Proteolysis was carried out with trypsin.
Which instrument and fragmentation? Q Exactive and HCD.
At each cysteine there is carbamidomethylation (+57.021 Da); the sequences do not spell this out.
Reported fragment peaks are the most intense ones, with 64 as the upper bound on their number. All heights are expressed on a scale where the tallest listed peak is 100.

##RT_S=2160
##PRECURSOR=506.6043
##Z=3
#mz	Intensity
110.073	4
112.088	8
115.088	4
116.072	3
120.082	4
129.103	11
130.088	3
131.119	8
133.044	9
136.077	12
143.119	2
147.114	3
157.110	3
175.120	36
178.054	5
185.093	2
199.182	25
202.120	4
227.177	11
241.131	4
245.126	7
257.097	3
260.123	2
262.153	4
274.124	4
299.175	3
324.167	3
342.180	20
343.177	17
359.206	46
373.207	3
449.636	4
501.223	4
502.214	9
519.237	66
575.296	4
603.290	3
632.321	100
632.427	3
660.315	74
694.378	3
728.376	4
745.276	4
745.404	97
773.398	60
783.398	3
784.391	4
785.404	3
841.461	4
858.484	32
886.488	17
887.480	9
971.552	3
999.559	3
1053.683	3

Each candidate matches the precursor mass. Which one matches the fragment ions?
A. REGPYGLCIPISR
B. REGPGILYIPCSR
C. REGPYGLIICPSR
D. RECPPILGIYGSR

C

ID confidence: 99%
Peak assignments: 112.088 (imm R-17); 133.044 (imm C(cam)); 136.077 (imm Y); 157.110 (y1-18); 175.120 (y1); 185.093 (internal PS); 199.182 (internal LI-28); 227.177 (internal LI); 245.126 (y2-17); 260.123 (y4^2); 262.153 (y2); 274.124 (internal IC); 342.180 (y3-17); 343.177 (b3); 359.206 (y3); 373.207 (y6^2); 501.223 (y4-18); 502.214 (y4-17); 519.237 (y4); 575.296 (a5); 603.290 (b5); 632.321 (y5); 660.315 (b6); 728.376 (y6-17); 745.404 (y6); 773.398 (b7); 841.461 (y7-17); 858.484 (y7); 886.488 (b8); 999.559 (b9)